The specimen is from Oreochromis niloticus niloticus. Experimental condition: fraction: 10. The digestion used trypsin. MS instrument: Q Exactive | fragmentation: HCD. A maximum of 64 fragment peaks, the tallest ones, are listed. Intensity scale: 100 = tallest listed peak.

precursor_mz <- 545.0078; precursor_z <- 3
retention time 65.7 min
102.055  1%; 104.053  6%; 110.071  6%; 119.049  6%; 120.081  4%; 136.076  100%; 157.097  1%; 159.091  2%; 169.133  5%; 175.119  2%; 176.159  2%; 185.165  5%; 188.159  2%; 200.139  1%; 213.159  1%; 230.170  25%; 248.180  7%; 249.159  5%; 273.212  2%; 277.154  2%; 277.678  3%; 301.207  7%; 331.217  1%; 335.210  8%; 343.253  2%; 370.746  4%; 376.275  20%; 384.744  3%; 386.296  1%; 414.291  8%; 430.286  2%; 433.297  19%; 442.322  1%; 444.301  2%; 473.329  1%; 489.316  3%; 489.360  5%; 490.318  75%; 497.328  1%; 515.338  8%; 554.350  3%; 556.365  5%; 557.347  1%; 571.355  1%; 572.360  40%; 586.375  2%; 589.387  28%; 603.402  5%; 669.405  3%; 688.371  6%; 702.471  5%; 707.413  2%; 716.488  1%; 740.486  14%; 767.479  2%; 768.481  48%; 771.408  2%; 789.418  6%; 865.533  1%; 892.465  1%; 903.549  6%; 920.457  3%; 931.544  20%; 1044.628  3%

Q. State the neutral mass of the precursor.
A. Multiplying (m/z − 1.00728) by 3 gives a neutral mass of 1632.002 Da.

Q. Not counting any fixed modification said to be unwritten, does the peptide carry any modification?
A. Yes: a TMT 6/10/11-plex tag on the N-terminus and a TMT 6/10/11-plex tag on K12.

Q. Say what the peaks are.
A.
| m/z | ion |
|---|---|
| 376.275 | y1 |
| 433.297 | y2 |
| 490.318 | y3 |
| 589.387 | y4 |
| 702.471 | y5 |
| 865.533 | y6 |
| 301.207 | b1 |
| 414.291 | b2 |
| 515.338 | b3 |
| 572.360 | b4 |
| 768.481 | b6 |
| 931.544 | b7 |
| 1044.628 | b8 |
| 497.328 | b3-H2O |
| 554.350 | b4-H2O |
| 273.212 | a1 |
| 386.296 | a2 |
| 740.486 | a6 |
| 903.549 | a7 |
| 157.097 | int VG |
| 185.165 | int LV-CO |
| 213.159 | int LV |
| 249.159 | int YL-CO |
| 277.154 | int YL |
| 136.076 | immonium Y |
| 230.170 | tag ion |

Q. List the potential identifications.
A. [+229.1629]-ALTGPVYLVGGK[+229.1629]
Estimated probability: 0.99